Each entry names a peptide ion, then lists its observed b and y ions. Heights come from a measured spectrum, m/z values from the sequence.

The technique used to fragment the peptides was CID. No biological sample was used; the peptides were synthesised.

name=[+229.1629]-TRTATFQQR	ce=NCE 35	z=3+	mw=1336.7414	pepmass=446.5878
m=175.12;h=0.47 [y1]
m=216.12;h=0.02 [y3(2+)]
m=244.16;h=0.12 [b2(2+)]
m=289.66;h=0.06 [y4(2+)]
m=294.69;h=0.08 [b3(2+)]
m=303.18;h=0.14 [y2]
m=330.21;h=0.09 [b4(2+)]
m=331.22;h=0.11 [b1]
m=340.18;h=0.05 [y5(2+)]
m=375.70;h=0.06 [y6(2+)]
m=380.73;h=0.16 [b5(2+)]
m=426.22;h=0.38 [y7(2+)]
m=431.24;h=0.50 [y3]
m=454.26;h=0.12 [b6(2+)]
m=487.32;h=0.06 [b2]
m=504.27;h=0.19 [y8(2+)]
m=518.29;h=0.55 [b7(2+)]
m=578.30;h=0.25 [y4]
m=582.32;h=1.00 [b8(2+)]
m=588.37;h=0.05 [b3]
m=659.40;h=0.03 [b4]
m=679.35;h=0.16 [y5]
m=750.39;h=0.08 [y6]
m=760.45;h=0.02 [b5]
m=851.44;h=0.05 [y7]
m=907.52;h=0.03 [b6]
m=1035.58;h=0.03 [b7]

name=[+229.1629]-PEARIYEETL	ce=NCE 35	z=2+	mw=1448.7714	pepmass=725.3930
m=233.15;h=0.03 [y2]
m=398.75;h=0.05 [b5(2+)]
m=456.27;h=0.34 [b2]
m=480.28;h=0.07 [b6(2+)]
m=527.30;h=0.05 [b3]
m=544.80;h=0.49 [b7(2+)]
m=609.32;h=1.00 [b8(2+)]
m=654.30;h=0.01 [y5]
m=659.85;h=0.68 [b9(2+)]
m=683.40;h=0.06 [b4]
m=796.49;h=0.02 [b5]
m=923.48;h=0.04 [y7]
m=959.55;h=0.05 [b6]
m=994.52;h=0.45 [y8]
m=1088.59;h=0.06 [b7]
m=1123.56;h=0.03 [y9]
m=1217.64;h=0.07 [b8]
m=1318.68;h=0.01 [b9]

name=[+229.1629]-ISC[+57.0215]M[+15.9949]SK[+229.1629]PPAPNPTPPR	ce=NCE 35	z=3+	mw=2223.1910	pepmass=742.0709
m=272.17;h=0.03 [y2]
m=284.17;h=0.01 [y5(2+)]
m=343.25;h=0.16 [b1]
m=369.22;h=0.14 [y3]
m=389.71;h=0.03 [y7(2+)]
m=430.29;h=0.08 [b2]
m=473.76;h=0.08 [y9(2+)]
m=522.29;h=0.49 [y10(2+)]
m=567.32;h=0.15 [y5]
m=590.32;h=0.10 [b3]
m=591.32;h=0.87 [b6(2+)]
m=639.85;h=0.07 [b7(2+)]
m=681.37;h=0.17 [y6]
m=688.38;h=0.07 [b8(2+)]
m=700.91;h=0.13 [y11(2+)]
m=723.90;h=0.65 [b9(2+)]
m=737.35;h=0.01 [b4]
m=778.42;h=0.53 [y7]
m=817.95;h=0.06 [y13(2+)]
m=824.38;h=0.04 [b5]
m=829.44;h=0.33 [b11(2+)]
m=849.46;h=0.06 [y8]
m=897.96;h=0.09 [y14(2+)]
m=928.49;h=0.41 [b13(2+)]
m=941.48;h=0.33 [y15(2+)]
m=946.51;h=0.17 [y9]
m=1025.55;h=0.16 [b15(2+)]
m=1043.56;h=1.00 [y10]
m=1181.64;h=0.13 [b6]

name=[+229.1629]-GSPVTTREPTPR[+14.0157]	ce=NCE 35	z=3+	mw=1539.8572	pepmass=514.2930
m=189.13;h=0.10 [y1]
m=242.65;h=0.03 [y4(2+)]
m=286.19;h=0.10 [y2]
m=287.19;h=0.05 [b1]
m=374.22;h=0.28 [b2]
m=385.22;h=0.04 [y6(2+)]
m=387.24;h=0.03 [y3]
m=435.74;h=0.09 [y7(2+)]
m=464.77;h=0.54 [b7(2+)]
m=471.28;h=0.07 [b3]
m=484.29;h=1.00 [y4]
m=486.27;h=0.10 [y8(2+)]
m=529.30;h=0.62 [b8(2+)]
m=570.34;h=0.47 [b4]
m=577.82;h=0.04 [b9(2+)]
m=584.33;h=0.11 [y10(2+)]
m=613.33;h=0.29 [y5]
m=627.84;h=0.38 [y11(2+)]
m=671.39;h=0.29 [b5]
m=676.87;h=0.13 [b11(2+)]
m=772.44;h=0.07 [b6]